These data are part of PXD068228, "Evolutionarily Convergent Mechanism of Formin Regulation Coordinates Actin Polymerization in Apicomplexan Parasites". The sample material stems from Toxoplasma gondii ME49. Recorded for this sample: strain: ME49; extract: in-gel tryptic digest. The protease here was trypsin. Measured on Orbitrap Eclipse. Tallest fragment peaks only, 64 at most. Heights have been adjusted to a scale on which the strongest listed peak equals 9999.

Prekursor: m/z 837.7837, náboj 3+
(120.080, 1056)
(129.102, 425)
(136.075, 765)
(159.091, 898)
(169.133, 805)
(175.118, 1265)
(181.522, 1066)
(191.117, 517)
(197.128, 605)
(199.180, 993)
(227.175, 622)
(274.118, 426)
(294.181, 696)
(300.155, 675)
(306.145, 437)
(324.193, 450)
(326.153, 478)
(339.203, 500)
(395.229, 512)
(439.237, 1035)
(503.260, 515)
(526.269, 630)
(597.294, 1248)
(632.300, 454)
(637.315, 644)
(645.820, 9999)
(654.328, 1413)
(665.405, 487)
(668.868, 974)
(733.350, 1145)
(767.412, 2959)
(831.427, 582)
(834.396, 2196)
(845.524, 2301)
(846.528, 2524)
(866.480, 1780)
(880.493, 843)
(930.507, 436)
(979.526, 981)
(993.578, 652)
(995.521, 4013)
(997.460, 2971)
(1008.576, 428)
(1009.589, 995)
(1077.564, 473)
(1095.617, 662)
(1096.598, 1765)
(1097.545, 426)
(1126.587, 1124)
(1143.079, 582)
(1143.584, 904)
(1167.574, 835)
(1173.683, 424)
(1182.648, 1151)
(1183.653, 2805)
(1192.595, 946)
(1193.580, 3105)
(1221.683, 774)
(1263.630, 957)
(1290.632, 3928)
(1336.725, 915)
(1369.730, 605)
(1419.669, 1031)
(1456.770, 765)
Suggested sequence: ILPPMLSQLVEPPVYTTEQAER, 90%
Mods: none
Chemical formula: C113H183N27O35S
Monoisotopic mass: 2510.3091 Da
Share of listed intensity explained: 50%
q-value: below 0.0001
Organism: Toxoplasma gondii
Observed mass: 2510.329 Da
Order not fixed by the main ion series: P3-L6, S7-Q8, P13-V14, Q19-E21
Ions assigned: 645.82 (y(11)++), 1290.63 (y(11)), 1193.58 (y(10)), 997.46 (y(8)), 834.40 (y(7)), 654.33 (int PPMLSQ), 175.12 (y(1)), 597.29 (y(10)++), 733.35 (y(6)), 439.24 (int LPPM), 1419.67 (y(12)), 199.18 (a(2)), 1143.58 (y(20)++ M+1), 880.49 (b(8)), 169.13 (int PV-CO), 1221.68 (b(11)), 136.08 (imm. Y), 294.18 (int PPV), 993.58 (b(9)), 526.27 (int PPMLS), 227.18 (b(2)), 197.13 (int PV), 1143.08 (y(20)++), 503.26 (y(4)), 665.41 (b(6)), 326.15 (int PPM), 632.30 (y(5))
Likely interfering peptide: AFSWSSYPTILFVR (2+, m/z 837.44): 306.15 (b(3)), 845.52 (y(7)), 1095.62 (y(9)), 1182.65 (y(10))